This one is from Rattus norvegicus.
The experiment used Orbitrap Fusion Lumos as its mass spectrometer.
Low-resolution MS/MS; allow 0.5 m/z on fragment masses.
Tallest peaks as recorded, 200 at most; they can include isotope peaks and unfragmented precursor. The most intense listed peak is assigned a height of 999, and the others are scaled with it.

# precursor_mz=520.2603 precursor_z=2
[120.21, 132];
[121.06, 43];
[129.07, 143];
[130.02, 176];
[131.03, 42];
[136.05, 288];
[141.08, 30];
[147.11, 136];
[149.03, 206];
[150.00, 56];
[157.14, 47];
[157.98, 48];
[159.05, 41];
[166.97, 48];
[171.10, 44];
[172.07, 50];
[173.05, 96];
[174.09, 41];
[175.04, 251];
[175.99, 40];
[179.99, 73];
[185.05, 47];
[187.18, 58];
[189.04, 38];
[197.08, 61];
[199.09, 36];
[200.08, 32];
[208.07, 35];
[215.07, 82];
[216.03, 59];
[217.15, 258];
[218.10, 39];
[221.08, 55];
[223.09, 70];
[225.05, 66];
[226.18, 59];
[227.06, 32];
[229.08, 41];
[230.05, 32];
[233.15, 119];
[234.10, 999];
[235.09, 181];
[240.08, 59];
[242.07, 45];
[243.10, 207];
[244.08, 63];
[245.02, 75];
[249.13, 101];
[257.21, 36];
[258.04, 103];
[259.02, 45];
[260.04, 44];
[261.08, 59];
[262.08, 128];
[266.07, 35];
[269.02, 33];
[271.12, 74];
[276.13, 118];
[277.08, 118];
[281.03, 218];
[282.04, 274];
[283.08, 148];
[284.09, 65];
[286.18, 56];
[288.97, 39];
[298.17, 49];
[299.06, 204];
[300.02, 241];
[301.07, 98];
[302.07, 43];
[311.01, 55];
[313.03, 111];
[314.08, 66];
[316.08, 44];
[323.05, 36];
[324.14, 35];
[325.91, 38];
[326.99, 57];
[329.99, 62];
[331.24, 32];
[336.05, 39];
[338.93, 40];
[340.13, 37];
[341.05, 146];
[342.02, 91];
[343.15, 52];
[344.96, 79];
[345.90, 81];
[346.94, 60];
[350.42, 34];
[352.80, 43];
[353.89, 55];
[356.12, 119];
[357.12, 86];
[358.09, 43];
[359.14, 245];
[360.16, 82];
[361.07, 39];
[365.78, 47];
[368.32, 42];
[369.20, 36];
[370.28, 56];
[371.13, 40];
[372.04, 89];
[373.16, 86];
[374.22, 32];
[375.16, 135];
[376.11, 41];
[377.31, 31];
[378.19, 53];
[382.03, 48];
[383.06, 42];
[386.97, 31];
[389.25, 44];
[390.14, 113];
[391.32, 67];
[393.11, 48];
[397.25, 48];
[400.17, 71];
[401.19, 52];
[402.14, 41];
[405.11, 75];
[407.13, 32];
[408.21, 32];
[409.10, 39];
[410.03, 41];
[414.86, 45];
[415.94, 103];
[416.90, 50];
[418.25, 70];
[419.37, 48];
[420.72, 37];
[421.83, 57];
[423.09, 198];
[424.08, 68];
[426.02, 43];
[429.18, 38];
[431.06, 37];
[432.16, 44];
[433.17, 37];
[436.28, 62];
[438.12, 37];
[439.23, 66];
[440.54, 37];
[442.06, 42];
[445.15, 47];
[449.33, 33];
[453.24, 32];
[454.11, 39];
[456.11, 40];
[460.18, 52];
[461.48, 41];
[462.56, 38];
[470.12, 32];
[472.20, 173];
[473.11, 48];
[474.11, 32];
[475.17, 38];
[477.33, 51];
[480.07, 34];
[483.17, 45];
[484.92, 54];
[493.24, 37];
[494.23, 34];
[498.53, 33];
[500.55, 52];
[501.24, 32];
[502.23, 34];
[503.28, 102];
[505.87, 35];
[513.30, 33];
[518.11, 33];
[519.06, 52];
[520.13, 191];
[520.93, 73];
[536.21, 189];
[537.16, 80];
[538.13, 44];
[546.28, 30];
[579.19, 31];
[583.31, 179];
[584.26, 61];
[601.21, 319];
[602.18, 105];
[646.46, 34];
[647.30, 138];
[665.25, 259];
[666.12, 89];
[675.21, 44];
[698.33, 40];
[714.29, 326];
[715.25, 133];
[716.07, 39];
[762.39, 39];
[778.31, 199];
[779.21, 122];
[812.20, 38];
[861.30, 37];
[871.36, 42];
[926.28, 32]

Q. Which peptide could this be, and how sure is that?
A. NFIELM(ox)EK (confidence 99%)

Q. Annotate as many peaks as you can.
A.
immonium F: 120.21
y1-H2O: 129.07
y1-NH3: 130.02
y1: 147.11
a2: 234.10
b2-NH3: 245.02
y2-H2O: 258.04
b2: 262.08
y2: 276.13
b3: 375.16
b3 isotope: 376.11
y3: 423.09
y3 isotope: 424.08
y4: 536.21
y4 isotope: 537.16
y5: 665.25
y5 isotope: 666.12
y6: 778.31
y6 isotope: 779.21

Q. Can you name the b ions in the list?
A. b2 and b3.

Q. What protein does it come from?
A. Voltage-dependent calcium channel subunit alpha-2/delta-2 (Cacna2d2, Q8CFG6), residues 710 to 717.

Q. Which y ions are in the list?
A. y1, y2, y3, y4, y5 and y6.

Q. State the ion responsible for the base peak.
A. m/z 234.10 represents a2, namely the first 2 residues (NF), charge 1+, minus CO.